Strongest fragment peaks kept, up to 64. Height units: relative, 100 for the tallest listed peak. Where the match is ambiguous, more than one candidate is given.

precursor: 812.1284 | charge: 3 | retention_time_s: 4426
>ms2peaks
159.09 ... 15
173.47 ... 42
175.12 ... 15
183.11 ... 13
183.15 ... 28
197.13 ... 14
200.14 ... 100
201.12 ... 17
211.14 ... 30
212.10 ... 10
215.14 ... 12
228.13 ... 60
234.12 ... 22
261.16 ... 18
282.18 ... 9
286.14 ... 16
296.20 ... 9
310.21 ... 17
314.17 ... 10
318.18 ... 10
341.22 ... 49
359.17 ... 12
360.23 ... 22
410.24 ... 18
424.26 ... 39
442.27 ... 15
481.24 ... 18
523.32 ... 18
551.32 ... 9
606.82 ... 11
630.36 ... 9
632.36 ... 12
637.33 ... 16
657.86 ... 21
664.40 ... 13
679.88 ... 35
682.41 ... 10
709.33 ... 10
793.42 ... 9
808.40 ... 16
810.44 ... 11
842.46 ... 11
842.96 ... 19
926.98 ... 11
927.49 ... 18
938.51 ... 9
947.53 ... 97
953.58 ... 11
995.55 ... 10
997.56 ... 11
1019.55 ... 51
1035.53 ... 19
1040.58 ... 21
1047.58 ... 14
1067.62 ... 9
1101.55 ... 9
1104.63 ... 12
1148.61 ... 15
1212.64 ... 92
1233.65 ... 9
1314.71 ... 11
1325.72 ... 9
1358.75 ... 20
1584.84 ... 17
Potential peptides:
  NLITVPIVGTTIPHEVIGVYGGGK (prob. 0.99)
Modified residues: none
Molecular formula: C112H184N28O32
Matched intensity: 55%
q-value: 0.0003
Order not fixed by the main ion series: N1-L2, P6-I7, G9-T11, P13-I17, G18-V19, G22-K24
Annotation: 183.11 is TV-H2O internal, 183.15 is PI-CO internal, 197.13 is VP internal, 200.14 is a_2+, 201.12 is TV internal, 211.14 is PI internal, 215.14 is IT internal, 228.13 is b_2+, 261.16 is y_3+, 310.21 is VPI internal, 318.18 is y_4+, 341.22 is b_3+, 424.26 is b_4-H2O+, 442.27 is b_4+, 481.24 is y_5+, 523.32 is b_5-H2O+, 606.82 is y_12++, 637.33 is y_7+, 842.46 is y_17++, 842.96 is y_17++ 13C, 947.53 is y_19++, 1047.58 is y_21++, 1212.64 is y_12+, 1325.72 is y_13+, 1584.84 is y_16+

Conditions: Conditions of this sample: organism: mouse gut microbiome with Escherichia coli spike-in; material: feces peptides spiked with E. coli peptides; treatment: 13C-labeled E. coli peptide spike-in; dose: 2 atom% 13C. The protease used was trypsin. Setup: Orbitrap Fusion, HCD.